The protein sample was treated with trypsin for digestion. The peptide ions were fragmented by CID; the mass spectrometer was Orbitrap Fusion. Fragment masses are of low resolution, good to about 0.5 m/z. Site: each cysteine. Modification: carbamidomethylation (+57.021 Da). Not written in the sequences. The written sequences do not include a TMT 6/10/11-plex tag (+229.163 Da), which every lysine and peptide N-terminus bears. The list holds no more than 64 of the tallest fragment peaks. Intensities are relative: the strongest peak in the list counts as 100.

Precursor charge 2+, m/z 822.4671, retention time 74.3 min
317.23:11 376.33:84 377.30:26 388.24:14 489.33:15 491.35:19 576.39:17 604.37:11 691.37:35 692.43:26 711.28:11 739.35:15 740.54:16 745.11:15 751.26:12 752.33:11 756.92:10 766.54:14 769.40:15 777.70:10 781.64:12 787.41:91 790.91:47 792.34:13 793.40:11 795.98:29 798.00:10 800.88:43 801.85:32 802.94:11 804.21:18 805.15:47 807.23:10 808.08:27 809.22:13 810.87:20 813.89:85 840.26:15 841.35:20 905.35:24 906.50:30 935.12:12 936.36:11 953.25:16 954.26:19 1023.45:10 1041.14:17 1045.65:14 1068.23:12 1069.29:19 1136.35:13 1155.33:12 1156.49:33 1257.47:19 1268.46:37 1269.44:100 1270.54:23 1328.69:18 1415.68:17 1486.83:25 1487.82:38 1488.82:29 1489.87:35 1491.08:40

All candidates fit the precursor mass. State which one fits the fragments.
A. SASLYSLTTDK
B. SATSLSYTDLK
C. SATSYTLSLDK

C: SATSYTLSLDK. The counts of b and y ions that match are 6 for A, 9 for B and 16 for C.

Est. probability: 99%
Fragment ions:
- y1, 376.33
- b10, 1268.46
- y4, 691.37
- y1 M+1, 377.30
- y6, 905.35
- y2, 491.35
- y5, 804.21
- b4, 576.39
- b7, 953.25
- b6, 840.26
- b5, 739.35
- b3, 489.33
- b2, 388.24
- y8, 1155.33
- b1, 317.23
- y3, 604.37